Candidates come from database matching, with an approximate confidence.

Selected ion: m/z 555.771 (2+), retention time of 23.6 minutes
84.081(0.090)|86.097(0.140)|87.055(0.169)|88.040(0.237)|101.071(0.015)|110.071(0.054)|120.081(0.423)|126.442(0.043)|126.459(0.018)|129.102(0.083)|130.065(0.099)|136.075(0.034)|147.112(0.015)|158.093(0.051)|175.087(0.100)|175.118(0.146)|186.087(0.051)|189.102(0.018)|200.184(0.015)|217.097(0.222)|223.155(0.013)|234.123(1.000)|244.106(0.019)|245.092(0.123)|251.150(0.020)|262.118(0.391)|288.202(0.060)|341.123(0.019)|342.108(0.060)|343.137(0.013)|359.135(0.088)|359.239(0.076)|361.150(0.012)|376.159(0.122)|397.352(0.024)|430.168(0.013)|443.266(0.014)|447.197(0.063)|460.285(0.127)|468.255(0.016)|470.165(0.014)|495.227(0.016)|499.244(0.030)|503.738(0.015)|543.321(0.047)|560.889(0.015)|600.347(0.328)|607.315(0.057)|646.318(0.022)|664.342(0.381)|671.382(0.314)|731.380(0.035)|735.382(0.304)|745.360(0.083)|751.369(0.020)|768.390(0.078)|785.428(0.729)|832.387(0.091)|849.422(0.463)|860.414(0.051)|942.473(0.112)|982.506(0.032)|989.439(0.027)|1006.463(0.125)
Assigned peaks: 175.118 (y(1)), 288.202 (y(2)), 359.239 (y(3)), 460.285 (y(4)), 607.315 (y(5)), 664.342 (y(6)), 735.382 (y(7)), 849.422 (y(8)), 262.118 (b(2)), 376.159 (b(3)), 447.197 (b(4)), 158.093 (y(1)-NH3), 543.321 (y(5)-CH4SO), 600.347 (y(6)-CH4SO), 671.382 (y(7)-CH4SO), 785.428 (y(8)-CH4SO), 244.106 (b(2)-H2O), 245.092 (b(2)-NH3), 359.135 (b(3)-NH3), 430.168 (b(4)-NH3), 87.055 (a(1)), 234.123 (a(2)), 186.087 (int NA), 86.097 (imm(L/I)), 120.081 (imm(F))
Sequences that fit:
1) NFNAGM(ox)TALR [99%]
Calculated monoisotopic mass: 1109.5288 Da
Cleavages seen: 8 of 9
Order not shown by the fragments: N1-F2

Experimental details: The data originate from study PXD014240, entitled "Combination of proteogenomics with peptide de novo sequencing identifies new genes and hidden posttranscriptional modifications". Sample species: Sordaria macrospora. Sample conditions: strain: R19027 (wild type); genotype: wild type; genome: PRJNA391581; material: mycelium; time: 7 days; medium: BMM liquid medium; method: trypsin digestion, pH 8. Proteolysis was carried out with trypsin.